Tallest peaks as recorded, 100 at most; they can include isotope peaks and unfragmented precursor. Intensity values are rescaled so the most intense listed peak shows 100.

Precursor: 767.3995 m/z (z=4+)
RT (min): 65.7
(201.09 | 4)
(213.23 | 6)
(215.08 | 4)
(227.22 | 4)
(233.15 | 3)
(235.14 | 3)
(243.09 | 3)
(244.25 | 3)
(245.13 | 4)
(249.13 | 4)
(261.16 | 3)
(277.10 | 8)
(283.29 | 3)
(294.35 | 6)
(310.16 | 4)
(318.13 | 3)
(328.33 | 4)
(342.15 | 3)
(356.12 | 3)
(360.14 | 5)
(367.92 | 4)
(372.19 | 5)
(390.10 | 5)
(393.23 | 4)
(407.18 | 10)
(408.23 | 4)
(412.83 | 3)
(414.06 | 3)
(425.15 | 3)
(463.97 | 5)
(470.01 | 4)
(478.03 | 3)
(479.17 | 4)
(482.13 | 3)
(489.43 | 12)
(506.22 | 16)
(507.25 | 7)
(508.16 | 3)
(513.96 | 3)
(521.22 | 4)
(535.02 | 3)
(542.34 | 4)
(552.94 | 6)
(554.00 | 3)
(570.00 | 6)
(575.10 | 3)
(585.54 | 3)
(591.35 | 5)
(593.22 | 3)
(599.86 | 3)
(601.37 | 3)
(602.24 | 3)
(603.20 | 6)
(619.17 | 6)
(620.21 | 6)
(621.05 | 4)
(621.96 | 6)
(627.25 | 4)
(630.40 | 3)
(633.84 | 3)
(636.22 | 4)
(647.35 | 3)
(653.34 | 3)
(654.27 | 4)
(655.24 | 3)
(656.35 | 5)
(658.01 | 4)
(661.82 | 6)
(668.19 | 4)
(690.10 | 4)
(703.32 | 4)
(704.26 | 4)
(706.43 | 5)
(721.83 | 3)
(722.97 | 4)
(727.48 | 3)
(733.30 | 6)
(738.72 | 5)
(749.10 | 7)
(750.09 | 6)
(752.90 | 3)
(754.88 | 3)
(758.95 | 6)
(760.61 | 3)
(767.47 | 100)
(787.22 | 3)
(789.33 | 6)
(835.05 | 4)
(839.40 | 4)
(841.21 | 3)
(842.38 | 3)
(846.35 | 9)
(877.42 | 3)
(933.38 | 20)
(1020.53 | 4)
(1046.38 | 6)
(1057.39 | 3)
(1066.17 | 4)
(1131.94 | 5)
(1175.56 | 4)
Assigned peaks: 591.35: y_5; 877.42: y_15 2+; 542.34: b_5; 328.33: b_6 2+ +L; 839.40: b_8 +AL
Suggested sequence: KDIGQLALMTIEVDQNIDDHILDELSK
Posterior probability: 90%
Mods: none; Calculated monoisotopic mass: 3065.5591 Da; Backbone bonds with an ion: 5 of 26; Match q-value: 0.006; Protein: Probable L-serine dehydratase, beta chain (sdaAB, O34635)

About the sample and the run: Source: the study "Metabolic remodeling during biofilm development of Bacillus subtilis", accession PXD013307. Species of origin: Bacillus subtilis subsp. subtilis NCIB 3610 = ATCC 6051 = DSM 10. The peptides result from digestion with trypsin. Peptide fragmentation: HCD. Fragments were measured at unit resolution, so match them within 0.5 m/z.